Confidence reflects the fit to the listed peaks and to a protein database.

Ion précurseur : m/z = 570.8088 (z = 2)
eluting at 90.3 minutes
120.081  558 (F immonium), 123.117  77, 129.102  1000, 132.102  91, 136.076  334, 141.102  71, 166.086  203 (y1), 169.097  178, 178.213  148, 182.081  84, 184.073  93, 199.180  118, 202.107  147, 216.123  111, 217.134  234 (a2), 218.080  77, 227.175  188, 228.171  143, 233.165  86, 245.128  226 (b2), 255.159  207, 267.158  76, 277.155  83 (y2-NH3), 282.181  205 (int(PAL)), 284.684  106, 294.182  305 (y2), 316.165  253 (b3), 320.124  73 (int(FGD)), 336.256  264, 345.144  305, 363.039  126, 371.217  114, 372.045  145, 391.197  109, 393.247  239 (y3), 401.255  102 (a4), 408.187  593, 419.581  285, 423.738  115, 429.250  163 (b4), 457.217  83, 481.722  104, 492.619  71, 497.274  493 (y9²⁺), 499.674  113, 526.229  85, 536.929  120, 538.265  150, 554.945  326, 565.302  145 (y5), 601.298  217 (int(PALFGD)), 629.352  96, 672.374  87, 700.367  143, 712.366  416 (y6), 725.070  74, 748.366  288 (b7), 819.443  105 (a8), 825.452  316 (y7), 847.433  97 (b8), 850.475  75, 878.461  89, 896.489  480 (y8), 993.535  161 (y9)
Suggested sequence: FPALFGDVKF (prob. 0.99)
PTMs: none; Calculated mass: 1139.6015 Da; Error: +1.3 ppm; Bonds covered: 8 of 9; Source protein: Uridine phosphorylase 1 (UPP1, Q16831); Residues: 46-55; Measured neutral mass: 1139.603 Da; Residues whose order the peaks leave open: G6-D7

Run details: The biological source of the sample is Homo sapiens. The sample: extract: HLA-I bound peptides (immunoprecipitation). The peptides under study were measured in the absence of a protease digestion step. The mass spectrometer used was Orbitrap Fusion Lumos, with HCD as the fragmentation method.